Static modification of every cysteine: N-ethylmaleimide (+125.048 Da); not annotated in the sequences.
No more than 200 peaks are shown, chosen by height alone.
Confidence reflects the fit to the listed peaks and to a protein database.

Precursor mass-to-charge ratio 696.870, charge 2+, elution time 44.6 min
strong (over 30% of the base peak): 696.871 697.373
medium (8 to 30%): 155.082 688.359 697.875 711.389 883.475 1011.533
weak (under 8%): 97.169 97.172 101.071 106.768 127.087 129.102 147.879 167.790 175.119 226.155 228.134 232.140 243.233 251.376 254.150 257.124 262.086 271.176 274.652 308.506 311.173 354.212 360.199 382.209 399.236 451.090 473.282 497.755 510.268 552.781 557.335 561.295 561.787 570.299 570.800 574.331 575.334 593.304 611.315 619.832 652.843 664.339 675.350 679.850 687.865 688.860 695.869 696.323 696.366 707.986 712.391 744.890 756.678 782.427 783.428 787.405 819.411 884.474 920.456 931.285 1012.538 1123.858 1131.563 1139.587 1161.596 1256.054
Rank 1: (+26)-AGVQQTAHTIQGR (90%)
Modified residues: an acetaldehyde adduct on the N-terminus
Matched intensity: 87%
Protein: Vinculin (Vinc, O46037)
Species: Drosophila melanogaster
Measured neutral mass: 1391.725 Da
Residues the ladder does not order: A1-G2
Annotated peaks: 175.12 -> y1, 232.14 -> y2, 360.20 -> y3, 473.28 -> y4, 574.33 -> y5, 711.39 -> y6, 782.43 -> y7, 883.48 -> y8, 1011.53 -> y9, 1139.59 -> y10, 570.30 -> y10(2+), 619.83 -> y11(2+), 155.08 -> b2, 254.15 -> b3, 382.21 -> b4, 510.27 -> b5, 611.32 -> b6, 819.41 -> b8, 920.46 -> b9, 1161.60 -> b11, 497.76 -> y9-NH3(2+), 561.30 -> y10-H2O(2+), 561.79 -> y10-NH3(2+), 593.30 -> b6-H2O, 664.34 -> b7-H2O, 127.09 -> a2, 226.16 -> a3, 354.21 -> a4, 687.87 -> parent-H2O(2+), 688.36 -> parent-NH3(2+), 696.87 -> parent(2+), 228.13 -> int VQ, 257.12 -> int QQ, 101.07 -> Q immonium, 570.80 -> y10(2+) 13C, 575.33 -> y5 13C, 688.86 -> parent-NH3(2+) 13C, 697.37 -> parent(2+) 13C, 697.88 -> parent(2+) 13C2, 712.39 -> y6 13C, 783.43 -> y7 13C, 884.47 -> y8 13C, 1012.54 -> y9 13C

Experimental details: The sample was taken from Drosophila melanogaster. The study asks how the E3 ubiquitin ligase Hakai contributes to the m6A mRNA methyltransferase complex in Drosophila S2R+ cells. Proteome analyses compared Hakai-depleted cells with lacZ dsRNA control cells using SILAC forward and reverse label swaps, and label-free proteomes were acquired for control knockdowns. Experimental condition: strain: S2R+; material: cells; genotype: control knockdown (lacZ dsRNA). Proteolysis: trypsin. Spectra were acquired by HCD fragmentation; the instrument was Q Exactive Plus.